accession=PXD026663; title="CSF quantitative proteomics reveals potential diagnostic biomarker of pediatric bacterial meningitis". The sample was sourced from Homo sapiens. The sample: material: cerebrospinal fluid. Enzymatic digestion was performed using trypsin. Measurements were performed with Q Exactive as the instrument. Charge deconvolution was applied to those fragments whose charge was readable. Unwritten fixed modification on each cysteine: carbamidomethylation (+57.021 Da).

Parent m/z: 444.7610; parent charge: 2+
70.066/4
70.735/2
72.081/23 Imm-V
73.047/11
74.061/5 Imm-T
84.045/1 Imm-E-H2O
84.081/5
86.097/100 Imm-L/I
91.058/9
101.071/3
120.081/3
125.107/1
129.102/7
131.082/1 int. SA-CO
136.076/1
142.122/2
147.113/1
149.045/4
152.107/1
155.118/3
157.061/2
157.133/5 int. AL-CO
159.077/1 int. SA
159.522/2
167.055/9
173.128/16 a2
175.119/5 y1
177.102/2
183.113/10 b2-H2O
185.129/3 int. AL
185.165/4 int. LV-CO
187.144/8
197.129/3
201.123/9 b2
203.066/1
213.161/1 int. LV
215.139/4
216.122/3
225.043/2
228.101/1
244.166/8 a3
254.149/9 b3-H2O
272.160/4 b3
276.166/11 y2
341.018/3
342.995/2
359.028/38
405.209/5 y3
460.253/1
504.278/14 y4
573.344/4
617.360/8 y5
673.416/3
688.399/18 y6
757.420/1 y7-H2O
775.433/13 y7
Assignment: LSALVETR
Match confidence: 99%
Modified residues: none; Elemental formula: C38H69N11O13; Theoretical neutral mass: 887.5076 Da; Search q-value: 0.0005; Organism: Homo sapiens; Order taken from the database: none